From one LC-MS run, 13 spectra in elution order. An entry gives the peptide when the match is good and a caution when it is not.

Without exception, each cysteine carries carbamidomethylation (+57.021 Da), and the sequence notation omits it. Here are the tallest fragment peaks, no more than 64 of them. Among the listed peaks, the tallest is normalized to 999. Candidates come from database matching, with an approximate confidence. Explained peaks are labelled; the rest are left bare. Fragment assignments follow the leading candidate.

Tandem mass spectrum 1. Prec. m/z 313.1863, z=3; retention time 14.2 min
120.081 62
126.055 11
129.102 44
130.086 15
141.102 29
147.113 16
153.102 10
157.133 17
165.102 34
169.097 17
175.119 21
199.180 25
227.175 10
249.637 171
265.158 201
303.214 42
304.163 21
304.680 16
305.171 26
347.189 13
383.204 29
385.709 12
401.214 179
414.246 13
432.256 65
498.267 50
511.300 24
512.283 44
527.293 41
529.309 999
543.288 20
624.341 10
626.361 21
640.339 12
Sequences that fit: unidentified
Precursor neutral mass: 936.537 Da

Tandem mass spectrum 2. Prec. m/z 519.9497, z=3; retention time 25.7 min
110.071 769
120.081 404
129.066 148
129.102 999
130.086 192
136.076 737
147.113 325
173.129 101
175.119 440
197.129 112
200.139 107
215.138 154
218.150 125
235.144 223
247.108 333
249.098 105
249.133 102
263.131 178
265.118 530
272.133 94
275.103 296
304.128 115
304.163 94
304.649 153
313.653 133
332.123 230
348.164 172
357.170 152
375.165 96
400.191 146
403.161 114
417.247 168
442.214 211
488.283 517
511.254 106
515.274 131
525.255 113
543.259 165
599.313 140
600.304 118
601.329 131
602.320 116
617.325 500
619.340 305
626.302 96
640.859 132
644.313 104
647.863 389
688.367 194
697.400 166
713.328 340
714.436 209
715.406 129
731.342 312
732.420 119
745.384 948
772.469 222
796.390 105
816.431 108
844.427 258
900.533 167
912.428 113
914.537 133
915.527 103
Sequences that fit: unassigned
Precursor neutral mass: 1556.827 Da

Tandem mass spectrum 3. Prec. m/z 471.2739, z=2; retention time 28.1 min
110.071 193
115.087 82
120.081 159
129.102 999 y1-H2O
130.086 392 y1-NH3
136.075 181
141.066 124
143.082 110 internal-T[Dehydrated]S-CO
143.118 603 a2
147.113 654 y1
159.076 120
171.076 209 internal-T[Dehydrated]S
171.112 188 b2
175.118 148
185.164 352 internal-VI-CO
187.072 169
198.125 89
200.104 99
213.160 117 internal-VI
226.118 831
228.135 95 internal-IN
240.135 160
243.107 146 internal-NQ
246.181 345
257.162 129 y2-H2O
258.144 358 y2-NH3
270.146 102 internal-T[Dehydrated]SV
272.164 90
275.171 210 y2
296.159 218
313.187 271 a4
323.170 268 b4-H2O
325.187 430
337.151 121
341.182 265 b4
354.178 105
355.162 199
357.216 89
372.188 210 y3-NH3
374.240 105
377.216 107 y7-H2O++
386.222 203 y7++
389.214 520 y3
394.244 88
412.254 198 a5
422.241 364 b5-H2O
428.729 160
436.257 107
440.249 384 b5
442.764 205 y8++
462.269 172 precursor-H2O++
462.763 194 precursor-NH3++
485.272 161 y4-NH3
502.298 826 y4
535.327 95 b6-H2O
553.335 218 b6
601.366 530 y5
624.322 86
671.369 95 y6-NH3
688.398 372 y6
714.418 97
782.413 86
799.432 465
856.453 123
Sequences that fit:
1. GLT[Dehydrated]SVINQK: probable, 90%
Mods: dehydration on T3
Error: -1.0 ppm
Share of listed intensity explained: 66%
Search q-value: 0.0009
Precursor neutral mass: 940.533 Da

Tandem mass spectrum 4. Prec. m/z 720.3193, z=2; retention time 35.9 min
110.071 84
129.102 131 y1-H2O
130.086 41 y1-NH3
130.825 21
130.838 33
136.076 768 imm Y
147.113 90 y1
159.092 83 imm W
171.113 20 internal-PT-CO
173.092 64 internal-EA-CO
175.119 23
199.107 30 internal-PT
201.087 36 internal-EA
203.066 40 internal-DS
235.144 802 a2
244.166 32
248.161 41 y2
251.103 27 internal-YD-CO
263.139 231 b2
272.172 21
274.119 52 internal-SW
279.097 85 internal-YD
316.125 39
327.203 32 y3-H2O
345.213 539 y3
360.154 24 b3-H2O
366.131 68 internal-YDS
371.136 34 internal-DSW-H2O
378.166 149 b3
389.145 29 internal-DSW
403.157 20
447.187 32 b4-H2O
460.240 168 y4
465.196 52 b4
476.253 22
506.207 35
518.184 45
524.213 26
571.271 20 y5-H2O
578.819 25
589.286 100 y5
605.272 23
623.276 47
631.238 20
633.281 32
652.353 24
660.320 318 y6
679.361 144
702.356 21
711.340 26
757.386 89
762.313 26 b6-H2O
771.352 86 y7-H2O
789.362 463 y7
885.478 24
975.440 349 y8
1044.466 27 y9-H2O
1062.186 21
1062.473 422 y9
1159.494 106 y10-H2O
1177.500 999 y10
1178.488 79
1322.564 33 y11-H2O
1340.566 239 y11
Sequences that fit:
1. VYDSWEAEDPTK: confident, 99%
Mods: none
Error: -0.8 ppm
Share of listed intensity explained: 88%
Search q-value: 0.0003
Precursor neutral mass: 1438.624 Da
Peptide ends: one end was not made by the enzyme

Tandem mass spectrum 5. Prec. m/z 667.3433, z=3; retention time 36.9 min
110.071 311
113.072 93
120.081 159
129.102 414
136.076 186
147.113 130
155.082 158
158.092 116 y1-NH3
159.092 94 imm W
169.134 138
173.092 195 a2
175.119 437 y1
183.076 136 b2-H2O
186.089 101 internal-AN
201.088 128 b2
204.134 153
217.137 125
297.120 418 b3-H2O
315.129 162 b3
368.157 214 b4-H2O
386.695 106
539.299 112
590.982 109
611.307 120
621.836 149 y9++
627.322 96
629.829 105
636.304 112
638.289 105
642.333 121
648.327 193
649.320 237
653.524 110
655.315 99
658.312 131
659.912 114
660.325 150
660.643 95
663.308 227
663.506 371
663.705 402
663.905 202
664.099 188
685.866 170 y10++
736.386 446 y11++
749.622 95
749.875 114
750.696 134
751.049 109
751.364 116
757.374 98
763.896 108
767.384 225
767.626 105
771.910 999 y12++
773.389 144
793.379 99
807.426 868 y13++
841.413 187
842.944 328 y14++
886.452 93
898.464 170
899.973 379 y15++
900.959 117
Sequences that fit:
1. EANAAATQWRQQLEVQR as its M+1 isotope: confident, 99%
Mods: none
Share of listed intensity explained: 42%
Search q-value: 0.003
Precursor neutral mass: 1999.008 Da (M+1 peak)

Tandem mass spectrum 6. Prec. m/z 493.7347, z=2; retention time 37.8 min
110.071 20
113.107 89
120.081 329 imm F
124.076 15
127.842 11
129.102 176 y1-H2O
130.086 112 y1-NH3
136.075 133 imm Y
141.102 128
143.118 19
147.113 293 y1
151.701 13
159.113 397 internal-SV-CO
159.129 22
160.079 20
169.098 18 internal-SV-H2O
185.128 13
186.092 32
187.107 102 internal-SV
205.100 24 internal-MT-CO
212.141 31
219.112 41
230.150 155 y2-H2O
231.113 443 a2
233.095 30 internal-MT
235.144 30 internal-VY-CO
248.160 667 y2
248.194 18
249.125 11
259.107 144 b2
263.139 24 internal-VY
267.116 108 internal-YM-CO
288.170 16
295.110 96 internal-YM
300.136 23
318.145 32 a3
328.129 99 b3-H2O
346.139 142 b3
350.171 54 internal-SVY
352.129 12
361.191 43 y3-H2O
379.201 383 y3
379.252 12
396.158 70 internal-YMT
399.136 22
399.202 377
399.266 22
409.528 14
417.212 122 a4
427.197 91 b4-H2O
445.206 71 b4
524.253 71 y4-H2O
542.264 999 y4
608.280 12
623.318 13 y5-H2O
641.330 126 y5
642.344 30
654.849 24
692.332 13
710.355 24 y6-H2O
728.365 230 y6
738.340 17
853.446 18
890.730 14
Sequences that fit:
1. [Glu->pyro-Glu]-EFSVYMTK: likely, 75%
Precursor neutral mass: 985.455 Da

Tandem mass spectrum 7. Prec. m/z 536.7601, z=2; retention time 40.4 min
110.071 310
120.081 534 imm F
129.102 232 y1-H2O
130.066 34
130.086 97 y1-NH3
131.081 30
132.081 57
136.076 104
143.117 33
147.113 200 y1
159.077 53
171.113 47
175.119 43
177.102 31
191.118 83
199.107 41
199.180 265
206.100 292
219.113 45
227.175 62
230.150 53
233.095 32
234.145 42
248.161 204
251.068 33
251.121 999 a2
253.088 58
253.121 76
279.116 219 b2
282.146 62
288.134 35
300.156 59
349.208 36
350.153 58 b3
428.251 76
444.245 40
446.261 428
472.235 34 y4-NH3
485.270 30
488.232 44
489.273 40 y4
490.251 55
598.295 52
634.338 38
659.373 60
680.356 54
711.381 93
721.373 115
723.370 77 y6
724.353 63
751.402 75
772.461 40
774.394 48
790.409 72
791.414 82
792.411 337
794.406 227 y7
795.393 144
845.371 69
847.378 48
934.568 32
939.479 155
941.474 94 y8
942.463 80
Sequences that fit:
1. MFASFIDNK: confident, 98%
Mods: none
Error: -0.3 ppm
Share of listed intensity explained: 38%
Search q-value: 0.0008
Precursor neutral mass: 1071.506 Da
Peptide ends: one end was not made by the enzyme

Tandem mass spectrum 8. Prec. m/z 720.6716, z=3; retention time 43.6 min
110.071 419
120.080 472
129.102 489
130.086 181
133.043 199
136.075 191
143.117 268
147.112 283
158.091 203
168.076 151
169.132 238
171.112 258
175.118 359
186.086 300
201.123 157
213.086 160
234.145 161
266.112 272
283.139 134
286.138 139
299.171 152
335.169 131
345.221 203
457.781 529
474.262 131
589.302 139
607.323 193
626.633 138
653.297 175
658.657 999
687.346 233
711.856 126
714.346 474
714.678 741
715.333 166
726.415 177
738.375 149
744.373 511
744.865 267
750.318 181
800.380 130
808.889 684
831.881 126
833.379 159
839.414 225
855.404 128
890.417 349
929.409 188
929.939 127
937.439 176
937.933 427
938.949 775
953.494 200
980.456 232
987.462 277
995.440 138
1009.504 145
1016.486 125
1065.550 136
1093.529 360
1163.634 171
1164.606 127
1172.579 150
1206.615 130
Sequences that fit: no confident match
Precursor neutral mass: 2158.993 Da

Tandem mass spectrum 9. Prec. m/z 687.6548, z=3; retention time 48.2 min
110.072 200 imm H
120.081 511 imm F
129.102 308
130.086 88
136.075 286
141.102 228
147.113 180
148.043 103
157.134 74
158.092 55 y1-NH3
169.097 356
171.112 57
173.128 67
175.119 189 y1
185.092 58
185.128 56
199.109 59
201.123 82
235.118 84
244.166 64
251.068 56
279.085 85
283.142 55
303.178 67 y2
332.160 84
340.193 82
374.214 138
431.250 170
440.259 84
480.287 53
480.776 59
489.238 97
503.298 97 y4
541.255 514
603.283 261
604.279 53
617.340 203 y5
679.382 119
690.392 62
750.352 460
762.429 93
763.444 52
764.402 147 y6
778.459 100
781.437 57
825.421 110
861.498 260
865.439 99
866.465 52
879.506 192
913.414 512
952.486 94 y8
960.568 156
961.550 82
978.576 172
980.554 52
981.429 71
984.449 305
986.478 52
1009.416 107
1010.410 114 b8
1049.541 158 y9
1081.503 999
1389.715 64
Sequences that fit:
1. CM[Oxidation]EPHPEIPSTFNSLQR as its M+2 isotope: likely, 65%
2. CMEPH[Oxidation]PEIPSTFNSLQR as its M+2 isotope: unlikely, 10%
3. CMEP[Oxidation]HPEIPSTFNSLQR as its M+2 isotope: unlikely, 10%
4. CMEPHP[Oxidation]EIPSTFNSLQR as its M+2 isotope: unlikely, 10%
Precursor neutral mass: 2059.943 Da (M+2 peak)

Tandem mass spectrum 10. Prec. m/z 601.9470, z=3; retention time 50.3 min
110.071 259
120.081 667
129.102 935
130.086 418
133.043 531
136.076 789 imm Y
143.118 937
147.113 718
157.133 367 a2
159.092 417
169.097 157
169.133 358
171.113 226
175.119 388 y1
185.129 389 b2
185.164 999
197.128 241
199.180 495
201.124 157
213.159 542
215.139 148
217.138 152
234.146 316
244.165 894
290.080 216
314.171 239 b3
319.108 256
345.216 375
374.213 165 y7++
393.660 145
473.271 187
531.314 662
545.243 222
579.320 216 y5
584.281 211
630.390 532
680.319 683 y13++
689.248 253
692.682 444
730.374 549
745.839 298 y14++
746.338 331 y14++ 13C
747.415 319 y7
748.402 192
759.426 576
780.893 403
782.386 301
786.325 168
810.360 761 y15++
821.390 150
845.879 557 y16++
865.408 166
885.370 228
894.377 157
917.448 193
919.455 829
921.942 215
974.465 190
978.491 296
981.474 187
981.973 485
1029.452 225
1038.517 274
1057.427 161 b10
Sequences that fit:
1. LAEMPADSGYPAYLGAR and a sodium ion in place of a proton (+21.982 Da), position not fixed by the fragments: probable, 90%
Precursor neutral mass: 1802.819 Da

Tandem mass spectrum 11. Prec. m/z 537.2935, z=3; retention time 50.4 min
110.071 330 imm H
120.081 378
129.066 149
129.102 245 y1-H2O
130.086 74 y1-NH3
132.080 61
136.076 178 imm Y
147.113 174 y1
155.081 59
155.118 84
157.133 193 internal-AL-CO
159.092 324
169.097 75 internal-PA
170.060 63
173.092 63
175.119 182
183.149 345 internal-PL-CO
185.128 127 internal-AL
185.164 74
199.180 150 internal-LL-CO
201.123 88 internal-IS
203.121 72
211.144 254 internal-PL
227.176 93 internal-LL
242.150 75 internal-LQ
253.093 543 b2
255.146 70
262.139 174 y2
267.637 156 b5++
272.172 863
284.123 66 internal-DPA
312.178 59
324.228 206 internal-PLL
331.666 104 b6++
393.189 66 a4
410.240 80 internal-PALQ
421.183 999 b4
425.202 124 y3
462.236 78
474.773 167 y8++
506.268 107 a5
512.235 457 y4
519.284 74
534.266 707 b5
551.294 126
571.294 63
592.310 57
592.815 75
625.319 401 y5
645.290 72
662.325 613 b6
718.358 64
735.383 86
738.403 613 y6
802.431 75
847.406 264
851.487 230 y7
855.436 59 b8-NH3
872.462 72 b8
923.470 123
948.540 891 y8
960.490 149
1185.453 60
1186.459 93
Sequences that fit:
1. HDPALQPLLISYDK: probable, 90%
Mods: none
Error: +4.7 ppm
Share of listed intensity explained: 70%
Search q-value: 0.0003
Precursor neutral mass: 1608.859 Da
Peptide ends: one end was not made by the enzyme

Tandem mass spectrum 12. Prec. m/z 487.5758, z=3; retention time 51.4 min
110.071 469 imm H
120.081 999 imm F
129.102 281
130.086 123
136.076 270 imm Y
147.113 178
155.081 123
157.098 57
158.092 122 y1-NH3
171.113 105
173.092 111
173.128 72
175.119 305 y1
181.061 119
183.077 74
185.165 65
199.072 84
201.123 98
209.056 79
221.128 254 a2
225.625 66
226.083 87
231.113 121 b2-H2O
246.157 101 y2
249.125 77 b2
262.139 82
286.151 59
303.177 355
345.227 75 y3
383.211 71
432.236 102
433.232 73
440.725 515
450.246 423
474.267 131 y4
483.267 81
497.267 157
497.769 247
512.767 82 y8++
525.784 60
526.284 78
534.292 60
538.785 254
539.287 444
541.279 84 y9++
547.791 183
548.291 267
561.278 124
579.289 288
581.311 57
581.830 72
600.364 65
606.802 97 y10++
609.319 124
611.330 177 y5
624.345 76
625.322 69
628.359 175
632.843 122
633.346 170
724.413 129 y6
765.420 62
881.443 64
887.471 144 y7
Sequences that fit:
1. TFMGHYLHEVAR: confident, 99%
Mods: none
Error: +1.7 ppm
Share of listed intensity explained: 35%
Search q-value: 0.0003
Precursor neutral mass: 1459.706 Da
Peptide ends: one end was not made by the enzyme

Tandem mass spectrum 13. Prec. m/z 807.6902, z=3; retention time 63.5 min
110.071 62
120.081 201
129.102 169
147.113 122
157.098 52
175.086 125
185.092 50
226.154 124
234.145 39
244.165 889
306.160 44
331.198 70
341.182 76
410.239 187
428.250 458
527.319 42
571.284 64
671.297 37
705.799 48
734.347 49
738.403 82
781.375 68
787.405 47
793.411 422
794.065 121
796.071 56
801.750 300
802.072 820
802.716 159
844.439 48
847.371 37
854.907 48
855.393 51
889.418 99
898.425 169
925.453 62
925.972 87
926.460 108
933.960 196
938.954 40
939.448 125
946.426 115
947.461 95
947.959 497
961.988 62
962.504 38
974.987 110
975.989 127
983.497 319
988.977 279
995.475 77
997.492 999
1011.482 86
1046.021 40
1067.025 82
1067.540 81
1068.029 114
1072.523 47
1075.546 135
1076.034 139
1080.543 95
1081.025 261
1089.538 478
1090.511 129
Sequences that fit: not identified
Precursor neutral mass: 2420.049 Da

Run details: The study covers Homo sapiens and Mus musculus. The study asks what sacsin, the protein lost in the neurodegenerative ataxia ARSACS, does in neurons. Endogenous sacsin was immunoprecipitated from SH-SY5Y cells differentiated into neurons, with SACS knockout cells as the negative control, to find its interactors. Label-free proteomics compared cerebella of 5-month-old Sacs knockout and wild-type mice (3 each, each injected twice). Recorded for this sample: strain: C57BL/6; material: cerebellum; genotype: Sacs knockout; extract: whole tissue lysate (8 M urea); method: Orbitrap Exploris 480. enzyme=trypsin. Fragmentation mode: HCD.